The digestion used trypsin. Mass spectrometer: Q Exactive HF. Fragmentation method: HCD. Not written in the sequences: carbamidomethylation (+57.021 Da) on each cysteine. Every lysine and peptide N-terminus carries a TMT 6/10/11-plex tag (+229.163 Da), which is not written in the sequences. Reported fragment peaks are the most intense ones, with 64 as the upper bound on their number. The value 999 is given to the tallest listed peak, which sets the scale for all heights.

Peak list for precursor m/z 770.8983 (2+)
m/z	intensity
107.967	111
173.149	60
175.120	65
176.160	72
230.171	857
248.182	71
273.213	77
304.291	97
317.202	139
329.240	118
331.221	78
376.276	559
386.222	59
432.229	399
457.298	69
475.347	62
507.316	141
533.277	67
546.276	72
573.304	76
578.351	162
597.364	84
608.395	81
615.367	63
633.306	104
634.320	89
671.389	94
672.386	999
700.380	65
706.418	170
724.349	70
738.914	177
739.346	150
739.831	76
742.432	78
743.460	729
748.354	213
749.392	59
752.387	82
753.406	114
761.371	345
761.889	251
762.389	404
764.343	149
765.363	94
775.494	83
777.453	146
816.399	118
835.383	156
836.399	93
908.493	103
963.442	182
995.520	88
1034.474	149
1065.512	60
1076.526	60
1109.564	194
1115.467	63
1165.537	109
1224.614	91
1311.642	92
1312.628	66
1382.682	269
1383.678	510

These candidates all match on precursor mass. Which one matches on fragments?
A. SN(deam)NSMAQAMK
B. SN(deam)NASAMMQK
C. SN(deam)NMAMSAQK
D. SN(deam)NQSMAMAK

It's A: SN(deam)NSMAQAMK.

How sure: almost certain
Matched peaks:
- y1, 376.276
- y2, 507.316
- y3, 578.351
- y4, 706.418
- y5, 777.453
- y6, 908.493
- y7, 995.520
- y8, 1109.564
- b1, 317.202
- b2, 432.229
- b3, 546.276
- b4, 633.306
- b5, 764.343
- b6, 835.383
- b7, 963.442
- b8, 1034.474
- b9, 1165.537
- p-18^2, 761.889
- p-17^2, 762.389
- tag ion, 230.171